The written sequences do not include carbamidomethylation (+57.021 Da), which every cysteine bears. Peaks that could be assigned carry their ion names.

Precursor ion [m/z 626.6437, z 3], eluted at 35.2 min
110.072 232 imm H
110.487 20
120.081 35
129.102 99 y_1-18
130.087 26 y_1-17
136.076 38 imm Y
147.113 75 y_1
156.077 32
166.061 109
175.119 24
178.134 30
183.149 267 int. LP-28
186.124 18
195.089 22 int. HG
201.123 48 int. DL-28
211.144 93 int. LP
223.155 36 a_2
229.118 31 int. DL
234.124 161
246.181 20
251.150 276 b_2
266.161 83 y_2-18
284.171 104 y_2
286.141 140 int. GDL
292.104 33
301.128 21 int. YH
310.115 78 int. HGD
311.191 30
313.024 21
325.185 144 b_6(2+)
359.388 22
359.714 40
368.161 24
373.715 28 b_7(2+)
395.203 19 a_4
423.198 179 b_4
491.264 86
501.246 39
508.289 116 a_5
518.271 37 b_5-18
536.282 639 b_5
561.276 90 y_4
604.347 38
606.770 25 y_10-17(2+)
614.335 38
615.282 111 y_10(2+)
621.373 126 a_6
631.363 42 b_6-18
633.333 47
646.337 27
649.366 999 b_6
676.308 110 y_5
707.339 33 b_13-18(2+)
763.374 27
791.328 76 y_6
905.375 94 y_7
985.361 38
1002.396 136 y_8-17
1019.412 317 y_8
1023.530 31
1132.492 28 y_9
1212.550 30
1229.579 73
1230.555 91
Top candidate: IHGDLLPINNDDNYHK
Probability: 99%
Competing matches: -
Formula: C82H124N24O27 | Calculated monoisotopic mass: 1876.9068 Da | Explained intensity: 81% | Bond coverage: 12 of 15 | Protein: Partitioning defective 6 homolog beta (PARD6B, Q9BYG5) | Protein positions: 65-80 | Organism: Homo sapiens | Precursor neutral mass: 1876.909 Da | Stretches of unproven order: I1-H2, G3-D4, N13-Y14

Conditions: Material from Homo sapiens was analysed. Fragment ions were generated by HCD.